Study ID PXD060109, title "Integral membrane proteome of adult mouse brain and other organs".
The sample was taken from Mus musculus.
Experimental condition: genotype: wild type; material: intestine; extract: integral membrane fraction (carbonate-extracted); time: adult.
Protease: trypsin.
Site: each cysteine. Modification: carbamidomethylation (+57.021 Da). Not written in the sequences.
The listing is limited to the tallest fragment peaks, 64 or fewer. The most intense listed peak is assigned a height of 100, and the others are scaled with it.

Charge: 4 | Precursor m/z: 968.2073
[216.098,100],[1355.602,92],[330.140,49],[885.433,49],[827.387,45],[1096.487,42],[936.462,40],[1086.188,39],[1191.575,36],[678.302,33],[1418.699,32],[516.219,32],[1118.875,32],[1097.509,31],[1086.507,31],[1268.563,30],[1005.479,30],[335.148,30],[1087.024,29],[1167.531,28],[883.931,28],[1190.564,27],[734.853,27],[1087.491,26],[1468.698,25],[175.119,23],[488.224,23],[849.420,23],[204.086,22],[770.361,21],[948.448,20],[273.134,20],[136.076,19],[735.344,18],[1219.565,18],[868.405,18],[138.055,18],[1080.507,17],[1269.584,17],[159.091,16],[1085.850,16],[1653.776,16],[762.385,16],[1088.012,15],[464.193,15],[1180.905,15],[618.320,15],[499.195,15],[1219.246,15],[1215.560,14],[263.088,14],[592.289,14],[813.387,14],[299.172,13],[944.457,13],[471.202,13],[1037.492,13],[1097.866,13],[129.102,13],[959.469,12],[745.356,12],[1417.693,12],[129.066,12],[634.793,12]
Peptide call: TNNWVNRPPTLM[+15.9949]EQYNEINAISTACSSGLKECR, probability 99%
Modified residues: oxidation on M12
Molecular formula: C161H257N49O56S3
Calculated monoisotopic mass: 3868.7931 Da
Error: +1.8 ppm
Backbone bonds with an ion: 24 of 32
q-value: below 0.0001
Protein match: Aminopeptidase N (Anpep, P97449)
Protein positions: 736-768
Taxon: Mus musculus
Observed mass: 3868.800 Da
Order not fixed by the main ion series: T1-N2, N6-R7, P8-M12, E13-Q14, G28-L29
Matched peaks: [(175.119, "y1"), (335.148, "y2"), (464.193, "y3"), (592.289, "y4"), (762.385, "y6"), (849.420, "y7"), (936.462, "y8"), (1096.487, "y9"), (1167.531, "y10"), (1268.563, "y11"), (634.793, "y11^2"), (1355.602, "y12"), (678.302, "y12^2"), (1468.698, "y13"), (734.853, "y13^2"), (770.361, "y14^2"), (1653.776, "y15"), (827.387, "y15^2"), (883.931, "y16^2"), (948.448, "y17^2"), (1005.479, "y18^2"), (1087.024, "y19^2"), (1215.560, "y21^2"), (1085.850, "y28^3"), (1118.875, "y29^3"), (1180.905, "y30^3"), (216.098, "b2"), (330.140, "b3"), (516.219, "b4"), (885.433, "b7"), (745.356, "y6-NH3"), (499.195, "b4-NH3"), (868.405, "b7-NH3"), (488.224, "a4"), (299.172, "int INA"), (136.076, "imm Y"), (159.091, "imm W"), (1086.188, "y28^3 isotope")]